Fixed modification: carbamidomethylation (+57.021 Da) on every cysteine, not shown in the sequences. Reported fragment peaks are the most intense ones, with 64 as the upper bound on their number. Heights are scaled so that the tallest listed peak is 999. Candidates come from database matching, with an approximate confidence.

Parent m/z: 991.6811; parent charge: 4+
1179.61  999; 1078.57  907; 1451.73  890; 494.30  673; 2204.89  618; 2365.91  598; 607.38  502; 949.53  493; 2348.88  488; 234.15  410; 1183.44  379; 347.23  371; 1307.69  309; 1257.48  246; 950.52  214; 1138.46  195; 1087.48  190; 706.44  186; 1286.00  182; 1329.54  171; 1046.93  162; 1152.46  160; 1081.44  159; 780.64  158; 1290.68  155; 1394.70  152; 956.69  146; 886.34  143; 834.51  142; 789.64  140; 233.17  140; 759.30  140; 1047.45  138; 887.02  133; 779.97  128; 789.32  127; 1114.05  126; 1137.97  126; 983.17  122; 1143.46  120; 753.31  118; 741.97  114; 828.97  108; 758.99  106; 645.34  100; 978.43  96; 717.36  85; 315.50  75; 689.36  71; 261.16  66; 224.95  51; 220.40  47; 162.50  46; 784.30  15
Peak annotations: y2 +SK = 234.15 | y3 +L = 347.23 | y4 +F = 494.30 | y5 +L = 607.38 | y6 +V = 706.44 | y7 +Q = 834.51 | y8 +D = 949.53 | y9 +E = 1078.57 | y10 +T = 1179.61 | y11 +Q = 1307.69 | y12 +S = 1394.70 | y13 +G = 1451.73 | b2 +FL = 261.16 | b19 = 2365.91 | b19++ = 1183.44 | b22+++ +FGS = 886.34 | y11-NH3 = 1290.68 | y11-H2O++ = 645.34 | y12-NH3++ = 689.36 | y13-H2O++ = 717.36 | b19-NH3 = 2348.88 | a2 = 233.17
Match: FLM(ox)EEHM(ox)SELHKDDSDDNCFGSQTEDQVLFLSK (prob. 90%)
Mods: oxidation on M3 and oxidation on M7; Molecular formula: C167H251N43O63S3; Calculated mass: 3962.6921 Da; Error: +0.8 ppm; Bond coverage: 14 of 32; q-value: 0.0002; Order taken from the database: F1-L2, M3-C19, S32-K33

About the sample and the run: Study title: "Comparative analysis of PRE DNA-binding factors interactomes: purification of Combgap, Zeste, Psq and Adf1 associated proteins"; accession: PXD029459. Sample origin: Drosophila melanogaster. Sample conditions: strain: S2 cells; material: nuclear extract; extract: immunoprecipitation eluate. Proteins were proteolysed with trypsin. Mass spectrometer used: Orbitrap Fusion Lumos.